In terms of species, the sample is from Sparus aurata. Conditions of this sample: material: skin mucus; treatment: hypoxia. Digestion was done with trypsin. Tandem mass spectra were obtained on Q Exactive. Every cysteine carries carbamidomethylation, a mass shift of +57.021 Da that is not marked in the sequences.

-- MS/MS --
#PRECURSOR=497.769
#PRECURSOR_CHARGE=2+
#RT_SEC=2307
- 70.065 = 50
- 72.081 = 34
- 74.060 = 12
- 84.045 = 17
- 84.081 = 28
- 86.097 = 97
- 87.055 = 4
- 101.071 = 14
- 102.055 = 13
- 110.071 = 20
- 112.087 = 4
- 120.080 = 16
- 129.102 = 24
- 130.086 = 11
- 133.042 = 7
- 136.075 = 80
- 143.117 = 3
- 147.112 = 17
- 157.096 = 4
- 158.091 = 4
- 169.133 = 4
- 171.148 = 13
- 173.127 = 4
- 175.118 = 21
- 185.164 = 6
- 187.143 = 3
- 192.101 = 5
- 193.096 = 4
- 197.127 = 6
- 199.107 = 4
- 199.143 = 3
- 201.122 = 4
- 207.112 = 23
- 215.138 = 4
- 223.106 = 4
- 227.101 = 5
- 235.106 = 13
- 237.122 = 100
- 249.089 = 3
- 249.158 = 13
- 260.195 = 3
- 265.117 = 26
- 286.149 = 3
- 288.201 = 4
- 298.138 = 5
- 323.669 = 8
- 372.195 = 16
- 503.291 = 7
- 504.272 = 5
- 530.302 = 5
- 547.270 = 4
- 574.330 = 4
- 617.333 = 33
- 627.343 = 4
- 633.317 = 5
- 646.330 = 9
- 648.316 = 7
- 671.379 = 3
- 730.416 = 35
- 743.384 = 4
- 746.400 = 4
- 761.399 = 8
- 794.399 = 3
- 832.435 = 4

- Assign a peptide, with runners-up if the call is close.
  1) TYISNLQR	0.99

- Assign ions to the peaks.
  [(74.060, "a1"), (84.045, "Imm-Q-NH3"), (86.097, "Imm-L/I"), (87.055, "Imm-N"), (101.071, "Imm-Q"), (112.087, "Imm-R-NH3"), (136.075, "Imm-Y"), (158.091, "y1-NH3"), (173.127, "internal-IS-CO"), (175.118, "y1"), (201.122, "internal-IS"), (237.122, "a2"), (265.117, "b2"), (286.149, "y2-NH3"), (530.302, "y4"), (617.333, "y5"), (730.416, "y6")]
Likely co-fragmented peptide: YALTGDEVK, 2+, precursor 498.26. Ions: y1 147.112, b2 235.106, y5 547.270, y6 648.316, y7 761.399, y8 832.435